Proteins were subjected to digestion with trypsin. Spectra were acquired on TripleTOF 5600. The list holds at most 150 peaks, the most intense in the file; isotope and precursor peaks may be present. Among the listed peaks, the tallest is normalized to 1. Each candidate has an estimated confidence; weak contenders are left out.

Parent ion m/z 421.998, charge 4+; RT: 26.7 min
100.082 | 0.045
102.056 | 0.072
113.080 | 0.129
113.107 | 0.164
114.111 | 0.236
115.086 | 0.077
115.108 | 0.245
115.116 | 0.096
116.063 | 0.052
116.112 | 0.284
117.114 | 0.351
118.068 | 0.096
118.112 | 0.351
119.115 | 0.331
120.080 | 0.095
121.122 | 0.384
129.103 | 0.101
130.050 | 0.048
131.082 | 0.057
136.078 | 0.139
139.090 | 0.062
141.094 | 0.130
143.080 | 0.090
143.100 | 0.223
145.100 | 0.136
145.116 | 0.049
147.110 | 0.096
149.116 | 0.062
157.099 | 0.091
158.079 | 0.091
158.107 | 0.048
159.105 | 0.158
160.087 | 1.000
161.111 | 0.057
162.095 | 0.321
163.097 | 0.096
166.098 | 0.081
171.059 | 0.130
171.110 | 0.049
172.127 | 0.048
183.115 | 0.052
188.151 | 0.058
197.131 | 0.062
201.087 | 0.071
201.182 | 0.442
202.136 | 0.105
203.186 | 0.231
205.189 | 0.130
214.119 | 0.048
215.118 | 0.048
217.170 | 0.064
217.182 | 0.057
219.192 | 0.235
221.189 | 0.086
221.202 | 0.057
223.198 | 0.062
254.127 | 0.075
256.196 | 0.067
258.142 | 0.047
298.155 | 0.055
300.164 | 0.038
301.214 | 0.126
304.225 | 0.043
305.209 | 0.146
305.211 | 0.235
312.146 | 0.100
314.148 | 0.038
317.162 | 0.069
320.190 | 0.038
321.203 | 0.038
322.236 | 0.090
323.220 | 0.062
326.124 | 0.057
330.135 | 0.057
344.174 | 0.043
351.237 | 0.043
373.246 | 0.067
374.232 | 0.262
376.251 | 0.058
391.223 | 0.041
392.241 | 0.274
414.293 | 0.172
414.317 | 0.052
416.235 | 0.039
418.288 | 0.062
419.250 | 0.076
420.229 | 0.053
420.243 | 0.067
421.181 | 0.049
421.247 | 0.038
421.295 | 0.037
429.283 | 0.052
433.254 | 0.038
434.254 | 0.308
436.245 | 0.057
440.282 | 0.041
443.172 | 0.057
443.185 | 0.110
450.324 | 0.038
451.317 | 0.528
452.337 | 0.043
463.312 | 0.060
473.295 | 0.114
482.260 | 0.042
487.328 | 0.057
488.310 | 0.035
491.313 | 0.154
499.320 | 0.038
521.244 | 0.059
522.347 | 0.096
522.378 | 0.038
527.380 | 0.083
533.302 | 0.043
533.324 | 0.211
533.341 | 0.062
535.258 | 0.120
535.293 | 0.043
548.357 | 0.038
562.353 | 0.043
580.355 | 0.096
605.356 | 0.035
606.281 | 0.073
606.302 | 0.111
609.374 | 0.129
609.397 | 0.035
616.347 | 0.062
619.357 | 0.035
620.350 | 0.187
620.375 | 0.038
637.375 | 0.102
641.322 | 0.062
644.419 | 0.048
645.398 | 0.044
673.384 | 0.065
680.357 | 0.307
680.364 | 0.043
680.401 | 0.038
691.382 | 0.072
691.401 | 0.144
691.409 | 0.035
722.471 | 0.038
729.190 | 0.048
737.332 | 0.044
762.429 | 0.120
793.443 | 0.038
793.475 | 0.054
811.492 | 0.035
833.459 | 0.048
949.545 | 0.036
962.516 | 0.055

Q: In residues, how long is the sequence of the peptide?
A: Residues: 10.

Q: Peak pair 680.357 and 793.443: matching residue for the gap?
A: Subtraction gives 113.086, which matches the residue mass of leucine or isoleucine (L/I) (113.084).

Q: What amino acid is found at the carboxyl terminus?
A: Lysine, K.

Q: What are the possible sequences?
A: {"(+304.21)-EVM(+15.99)IVGVGEK(+304.21)": "strong"}

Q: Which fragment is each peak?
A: imm(E) 102.056, reporter 113.107, reporter 114.111, reporter 115.108, reporter 115.116, reporter 116.112, reporter 117.114, reporter 118.112, reporter 119.115, reporter 121.122, tag ion 305.211, b1 434.254, y1 451.317, b2 533.324, y2-H2O 562.353, y2 580.355, y3-NH3 620.350, y3 637.375, b3 680.357, b4 793.443, y5 793.475

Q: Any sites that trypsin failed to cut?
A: Zero missed sites.

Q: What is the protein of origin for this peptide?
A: ATP synthase F(1) complex subunit gamma, mitochondrial (Atp5f1c, Q91VR2), residues 127 to 136.